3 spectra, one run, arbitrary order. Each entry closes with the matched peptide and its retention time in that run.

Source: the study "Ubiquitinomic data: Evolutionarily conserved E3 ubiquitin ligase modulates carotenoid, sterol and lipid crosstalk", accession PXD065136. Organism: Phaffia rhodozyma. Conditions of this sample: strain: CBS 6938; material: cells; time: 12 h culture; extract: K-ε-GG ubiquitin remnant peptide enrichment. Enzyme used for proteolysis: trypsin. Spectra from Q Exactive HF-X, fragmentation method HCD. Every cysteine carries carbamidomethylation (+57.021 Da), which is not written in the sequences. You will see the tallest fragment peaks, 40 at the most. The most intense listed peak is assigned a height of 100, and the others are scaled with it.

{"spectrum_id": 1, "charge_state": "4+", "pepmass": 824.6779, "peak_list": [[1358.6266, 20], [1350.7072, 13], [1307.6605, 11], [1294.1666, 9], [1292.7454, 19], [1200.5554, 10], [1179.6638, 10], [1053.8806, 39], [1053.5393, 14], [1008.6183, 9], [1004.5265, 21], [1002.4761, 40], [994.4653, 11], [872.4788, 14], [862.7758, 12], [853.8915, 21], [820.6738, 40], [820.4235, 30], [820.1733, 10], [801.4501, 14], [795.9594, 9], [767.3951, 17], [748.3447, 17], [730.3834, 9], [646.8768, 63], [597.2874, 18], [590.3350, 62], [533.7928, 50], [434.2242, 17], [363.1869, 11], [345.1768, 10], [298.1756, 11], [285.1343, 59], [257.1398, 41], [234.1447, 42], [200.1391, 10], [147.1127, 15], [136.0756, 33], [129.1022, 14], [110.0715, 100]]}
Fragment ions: 147.1127: y1 +K, 234.1447: y2 +S, 363.1869: y3 +E, 434.2242: y4 +A, 597.2874: y5 +Y, 767.3951: y7 +GL, 1200.5554: y11, 1358.6266: y13 +GT, 748.3447: y14++ +H, 853.8915: y16++ +PN, 1002.4761: y19++ +PLS, 1004.5265: y28+++, 1053.5393: y29+++ +F, 285.1343: b2 +HF, 533.7928: b9++, 1179.6638: b10 +I, 590.3350: b10++, 1292.7454: b11 +L, 646.8768: b11++, 862.7758: b24+++, 129.1022: y1-H2O, 345.1768: y3-H2O, 257.1398: a2, 820.1733: prec-H2O++++, 820.4235: prec-NH3++++, 298.1756: internal-PLS, 110.0715: immonium H, 136.0756: immonium Y, 820.6738: prec-NH3++++ 13C, 1053.8806: y29+++ 13C
Ranking:
1. HFVTRPTQVILPLSPNHGTFGNDGLYAESK (near certain, 99%)
RT: 81.4 min

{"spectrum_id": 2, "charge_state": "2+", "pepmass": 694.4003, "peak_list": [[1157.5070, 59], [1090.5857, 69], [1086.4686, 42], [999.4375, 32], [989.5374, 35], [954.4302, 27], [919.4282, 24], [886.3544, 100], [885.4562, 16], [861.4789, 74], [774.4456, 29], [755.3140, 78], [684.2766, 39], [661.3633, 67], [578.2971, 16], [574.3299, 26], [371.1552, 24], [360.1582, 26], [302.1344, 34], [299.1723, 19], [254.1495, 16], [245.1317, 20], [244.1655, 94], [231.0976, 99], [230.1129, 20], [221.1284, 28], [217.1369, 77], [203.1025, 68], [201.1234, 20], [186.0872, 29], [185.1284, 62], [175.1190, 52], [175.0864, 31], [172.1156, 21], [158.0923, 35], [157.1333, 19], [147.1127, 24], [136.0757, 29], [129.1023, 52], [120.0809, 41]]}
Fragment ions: 175.1190: y1 +R, 574.3299: y6, 661.3633: y7 +S, 774.4456: y8 +I, 861.4789: y9 +S, 989.5374: y10 +Q, 1090.5857: y11 +T, 185.1284: b2 +IA, 158.0923: y1-NH3, 157.1333: a2, 230.1129: internal-TGA
Ranking:
1. IAITQSISGTGALR (near certain, 99%)
Further peaks fit a co-eluting peptide: TEASLMASCFDR [z=2] - 231.0976: b2, 302.1344: b3, 684.2766: y5, 755.3140: y6, 886.3544: y7, 999.4375: y8, 1086.4686: y9, 1157.5070: y10
RT: 66.7 min

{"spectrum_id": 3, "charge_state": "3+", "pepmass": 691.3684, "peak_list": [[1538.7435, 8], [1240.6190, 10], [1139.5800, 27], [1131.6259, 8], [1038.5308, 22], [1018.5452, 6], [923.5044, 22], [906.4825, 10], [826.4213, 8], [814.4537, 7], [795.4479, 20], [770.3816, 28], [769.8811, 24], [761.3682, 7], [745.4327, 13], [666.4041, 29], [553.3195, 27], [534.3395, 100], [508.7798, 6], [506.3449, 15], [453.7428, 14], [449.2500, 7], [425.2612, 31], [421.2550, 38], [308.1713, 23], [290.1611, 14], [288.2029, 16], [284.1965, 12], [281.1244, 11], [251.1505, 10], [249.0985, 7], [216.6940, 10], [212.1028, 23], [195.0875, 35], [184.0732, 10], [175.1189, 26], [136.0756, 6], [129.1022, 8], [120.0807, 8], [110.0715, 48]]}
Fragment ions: 175.1189: y1 +R, 288.2029: y2 +L, 425.2612: y3 +H, 553.3195: y4 +Q, 666.4041: y5 +L, 795.4479: y6 +E, 923.5044: y7 +Q, 1038.5308: y8 +D, 1139.5800: y9 +T, 1240.6190: y10 +T, 1538.7435: y13 +PNS, 769.8811: y13++, 826.4213: y14++ +L, 195.0875: b2 +HG, 308.1713: b3 +L, 421.2550: b4 +L, 534.3395: b5 +L, 745.4327: b7 +PN, 906.4825: y7-NH3, 453.7428: y7-NH3++, 761.3682: y13-NH3++, 290.1611: b3-H2O, 814.4537: b8-H2O, 508.7798: b10-H2O++, 506.3449: a5, 212.1028: internal-PN, 251.1505: internal-HL, 284.1965: internal-GLL, 110.0715: immonium H, 770.3816: y13++ 13C
Ranking:
1. HGLLLPNSTTDQELQHLR (near certain, 99%)
RT: 70.8 min